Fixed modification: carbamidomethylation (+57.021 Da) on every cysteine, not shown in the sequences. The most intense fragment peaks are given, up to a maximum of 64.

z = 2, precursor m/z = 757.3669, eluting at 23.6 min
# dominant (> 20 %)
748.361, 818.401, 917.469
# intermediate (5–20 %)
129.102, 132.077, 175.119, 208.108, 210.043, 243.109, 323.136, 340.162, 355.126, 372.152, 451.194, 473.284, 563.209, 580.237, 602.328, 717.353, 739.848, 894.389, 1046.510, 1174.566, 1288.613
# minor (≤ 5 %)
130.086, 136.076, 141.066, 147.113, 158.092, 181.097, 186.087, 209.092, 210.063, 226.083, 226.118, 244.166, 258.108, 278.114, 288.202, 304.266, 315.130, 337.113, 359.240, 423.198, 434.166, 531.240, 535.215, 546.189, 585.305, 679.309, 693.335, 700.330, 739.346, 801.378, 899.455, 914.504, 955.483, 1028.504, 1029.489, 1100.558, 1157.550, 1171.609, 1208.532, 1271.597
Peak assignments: 175.119 = y1 +R, 288.202 = y2 +L, 359.240 = y3 +A, 473.284 = y4 +N, 602.328 = y5 +E, 717.353 = y6 +D, 818.401 = y7 +T, 917.469 = y8 +V, 1046.510 = y9 +E, 1174.566 = y10 +Q, 1288.613 = y11 +N, 693.335 = y12²⁺ +P, 226.118 = b2 +QP, 340.162 = b3 +N, 158.092 = y1-NH3, 585.305 = y5-NH3, 700.330 = y6-NH3, 801.378 = y7-NH3, 899.455 = y8-H2O, 1028.504 = y9-H2O, 1029.489 = y9-NH3, 1157.550 = y10-NH3, 1271.597 = y11-NH3, 208.108 = b2-H2O, 209.092 = b2-NH3, 323.136 = b3-NH3, 451.194 = b4-NH3, 580.237 = b5-NH3, 679.309 = b6-NH3, 894.389 = b8-H2O, 748.361 = precursor-H2O²⁺, 186.087 = NA internal, 243.109 = NQ internal, 258.108 = QE internal, 315.130 = ENA internal, 372.152 = NQE internal
Assignment: QPNQEVTDENALR 99%
Mods: none | Elemental formula: C61H100N20O25 | Backbone bonds with an ion: 12 of 12 | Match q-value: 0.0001 | Species: Toxoplasma gondii | Neutral mass: 1512.719 Da

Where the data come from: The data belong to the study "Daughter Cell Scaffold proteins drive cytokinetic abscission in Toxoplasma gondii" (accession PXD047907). Material from Toxoplasma gondii GT1 was analysed. Sample conditions: material: tachyzoites. Enzymatic digestion was performed using trypsin. Instrument: Q Exactive.